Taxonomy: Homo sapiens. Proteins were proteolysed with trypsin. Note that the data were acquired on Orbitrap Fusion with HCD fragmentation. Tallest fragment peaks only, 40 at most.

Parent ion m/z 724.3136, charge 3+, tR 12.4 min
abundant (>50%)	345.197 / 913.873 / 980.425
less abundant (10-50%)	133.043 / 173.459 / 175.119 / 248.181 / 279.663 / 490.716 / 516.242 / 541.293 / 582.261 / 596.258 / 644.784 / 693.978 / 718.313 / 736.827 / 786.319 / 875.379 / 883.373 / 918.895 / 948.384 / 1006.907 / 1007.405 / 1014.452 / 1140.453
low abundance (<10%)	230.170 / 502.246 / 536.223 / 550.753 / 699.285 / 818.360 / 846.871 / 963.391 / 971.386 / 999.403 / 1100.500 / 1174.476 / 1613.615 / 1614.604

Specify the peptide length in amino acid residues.
17 residues in total.

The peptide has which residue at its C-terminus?
Residue: arginine (R).

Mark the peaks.
133.043 [imm C(cam)]; 175.119 [y1]; 230.170 [intact tag]; 279.663 [b3^2]; 345.197 [b1]; 490.716 [y9^2]; 516.242 [b7^2]; 536.223 [y5]; 541.293 [b3-NH3]; 596.258 [b8^2]; 644.784 [b9^2]; 699.285 [y6]; 718.313 [parent-H2O^3]; 736.827 [b11^2]; 786.319 [y7]; 818.360 [b12^2]; 846.871 [b13^2]; 875.379 [b14^2]; 883.373 [y8]; 913.873 [y16^2]; 918.895 [b15^2]; 963.391 [y9-NH3]; 980.425 [y9]; 1014.452 [b7-NH3]; 1140.453 [y10]; 1174.476 [b8-NH3]; 1613.615 [y14]

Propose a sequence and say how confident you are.
[TMT6plex]-N[Deamidated]GRPC[Carbamidomethyl]SEC[Carbamidomethyl]PPSYGGSC[Carbamidomethyl]R
Conf.: 0.99

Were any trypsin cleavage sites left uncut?
None present.

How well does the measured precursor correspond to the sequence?
m/z (calc) = 724.3137; error = -0.2 ppm.